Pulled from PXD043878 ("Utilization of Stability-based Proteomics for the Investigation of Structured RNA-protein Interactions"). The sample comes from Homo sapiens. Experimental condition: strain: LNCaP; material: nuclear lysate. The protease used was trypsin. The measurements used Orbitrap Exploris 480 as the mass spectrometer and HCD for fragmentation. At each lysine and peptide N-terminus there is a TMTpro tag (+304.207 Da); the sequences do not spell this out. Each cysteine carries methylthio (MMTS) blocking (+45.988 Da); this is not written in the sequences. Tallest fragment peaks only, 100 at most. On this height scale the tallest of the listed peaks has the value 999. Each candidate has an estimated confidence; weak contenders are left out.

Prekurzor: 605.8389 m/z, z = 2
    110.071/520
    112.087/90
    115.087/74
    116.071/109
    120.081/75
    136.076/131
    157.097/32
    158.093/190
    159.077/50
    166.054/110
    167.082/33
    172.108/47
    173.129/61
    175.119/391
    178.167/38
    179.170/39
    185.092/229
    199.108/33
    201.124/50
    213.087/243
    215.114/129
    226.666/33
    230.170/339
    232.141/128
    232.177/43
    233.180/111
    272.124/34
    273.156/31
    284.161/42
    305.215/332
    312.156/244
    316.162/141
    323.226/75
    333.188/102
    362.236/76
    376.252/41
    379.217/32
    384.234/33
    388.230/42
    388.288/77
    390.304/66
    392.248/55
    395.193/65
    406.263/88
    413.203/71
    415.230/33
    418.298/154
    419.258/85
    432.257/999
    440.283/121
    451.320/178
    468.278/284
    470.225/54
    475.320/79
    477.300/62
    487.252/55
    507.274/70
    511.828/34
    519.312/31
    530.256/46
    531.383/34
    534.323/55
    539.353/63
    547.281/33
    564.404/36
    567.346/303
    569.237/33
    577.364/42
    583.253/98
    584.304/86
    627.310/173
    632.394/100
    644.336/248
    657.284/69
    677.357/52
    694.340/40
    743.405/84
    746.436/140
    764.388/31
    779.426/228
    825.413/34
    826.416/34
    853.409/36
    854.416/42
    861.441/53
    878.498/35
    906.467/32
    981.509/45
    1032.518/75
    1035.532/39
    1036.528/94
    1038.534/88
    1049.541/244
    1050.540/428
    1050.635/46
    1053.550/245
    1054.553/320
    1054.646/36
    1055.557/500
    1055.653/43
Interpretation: YVPDVTGR
Reliability: 0.99
Other possibilities: none
Elemental formula: C48[13C]7H88N12[15N]2O16
Calculated monoisotopic mass: 1209.6678 Da
Precursor error: -3.8 ppm
Share of listed intensity explained: 40%
Bond coverage: 7 of 7
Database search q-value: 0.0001
From protein: Filamin-A (FLNA, P21333)
Residues: 1608-1615
Order taken from the database: none
Fragment matches: 175.119 is y1, 232.141 is y2, 333.188 is y3, 432.257 is y4, 547.281 is y5, 644.336 is y6, 743.405 is y7, 468.278 is b1, 567.346 is b2, 779.426 is b4, 878.498 is b5, 158.093 is y1-NH3, 215.114 is y2-NH3, 316.162 is y3-NH3, 415.230 is y4-NH3, 530.256 is y5-NH3, 627.310 is y6-NH3, 440.283 is a1, 539.353 is a2, 312.156 is int(VPD), 413.203 is int(PDVT), 470.225 is int(PDVTG), 112.087 is immonium R-NH3, 136.076 is immonium Y, 305.215 is tag ion